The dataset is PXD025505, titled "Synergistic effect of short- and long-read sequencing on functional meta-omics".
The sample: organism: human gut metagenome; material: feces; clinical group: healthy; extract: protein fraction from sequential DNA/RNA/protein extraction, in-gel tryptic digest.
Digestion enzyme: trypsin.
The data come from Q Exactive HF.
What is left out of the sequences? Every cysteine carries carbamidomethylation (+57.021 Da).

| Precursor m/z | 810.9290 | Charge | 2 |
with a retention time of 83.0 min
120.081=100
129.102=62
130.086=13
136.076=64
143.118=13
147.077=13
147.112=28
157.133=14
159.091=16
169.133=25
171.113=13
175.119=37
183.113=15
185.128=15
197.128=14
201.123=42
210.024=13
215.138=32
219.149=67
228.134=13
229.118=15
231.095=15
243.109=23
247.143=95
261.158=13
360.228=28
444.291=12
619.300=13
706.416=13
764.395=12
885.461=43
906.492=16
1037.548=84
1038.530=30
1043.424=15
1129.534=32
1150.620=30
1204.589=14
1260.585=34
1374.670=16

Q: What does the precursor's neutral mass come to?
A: Multiplying (m/z − 1.00728) by 2 gives a neutral mass of 1619.843 Da.

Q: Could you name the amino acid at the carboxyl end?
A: R, arginine.

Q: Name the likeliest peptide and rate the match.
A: EVNQIMEAYVGIVR - highly likely

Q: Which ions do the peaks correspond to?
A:
mz,ion
136.076,imm Y
175.119,y1
201.123,a2
229.118,b2
444.291,y4
706.416,y6
906.492,y8
1037.548,y9
1150.620,y10

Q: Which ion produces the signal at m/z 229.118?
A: The identity of the m/z 229.118 peak is b2: the first 2 residues (EV), charge 1+.